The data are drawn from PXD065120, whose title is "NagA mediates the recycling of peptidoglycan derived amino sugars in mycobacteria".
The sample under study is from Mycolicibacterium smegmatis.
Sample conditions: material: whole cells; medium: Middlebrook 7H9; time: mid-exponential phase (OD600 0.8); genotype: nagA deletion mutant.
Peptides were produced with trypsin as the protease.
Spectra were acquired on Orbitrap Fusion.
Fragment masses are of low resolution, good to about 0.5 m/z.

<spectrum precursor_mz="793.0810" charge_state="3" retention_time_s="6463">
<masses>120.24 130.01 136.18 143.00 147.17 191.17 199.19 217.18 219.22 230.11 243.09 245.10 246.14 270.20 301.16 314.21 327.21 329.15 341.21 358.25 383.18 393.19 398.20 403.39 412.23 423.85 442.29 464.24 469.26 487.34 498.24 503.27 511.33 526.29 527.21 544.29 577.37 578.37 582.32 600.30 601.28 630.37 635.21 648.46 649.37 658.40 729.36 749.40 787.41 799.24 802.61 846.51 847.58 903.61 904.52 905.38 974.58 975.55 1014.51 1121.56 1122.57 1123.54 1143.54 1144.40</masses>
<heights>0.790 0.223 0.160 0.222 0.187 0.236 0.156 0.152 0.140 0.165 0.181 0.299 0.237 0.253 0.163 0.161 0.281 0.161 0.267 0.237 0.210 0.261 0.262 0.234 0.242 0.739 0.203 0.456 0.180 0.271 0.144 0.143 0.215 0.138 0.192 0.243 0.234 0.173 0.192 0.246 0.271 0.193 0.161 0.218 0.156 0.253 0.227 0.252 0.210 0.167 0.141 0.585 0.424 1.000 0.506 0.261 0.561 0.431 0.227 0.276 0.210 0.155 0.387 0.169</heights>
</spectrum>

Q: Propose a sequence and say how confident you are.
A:
* AASEAGIEGLDELFAGPTAIAFVK	very high

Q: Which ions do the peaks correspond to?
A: 120.24 is Imm-F, 130.01 is y1-NH3, 143.00 is b2, 147.17 is y1, 230.11 is b3, 341.21 is b4-H2O, 393.19 is y3, 412.23 is b5-H2O, 423.85 is y8 2+, 464.24 is y4, 469.26 is b6-H2O, 487.34 is b6, 577.37 is y5, 582.32 is b7-H2O, 600.30 is b7, 630.37 is y6-H2O, 648.46 is y6, 729.36 is b8, 749.40 is y7, 846.51 is y8, 903.61 is y9, 904.52 is y9 13C, 974.58 is y10, 975.55 is y10 13C, 1014.51 is b11, 1121.56 is y11, 1122.57 is y11 13C, 1143.54 is b12, 1144.40 is b12 13C

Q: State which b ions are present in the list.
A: b2, b3, b6, b7, b8, b11 and b12.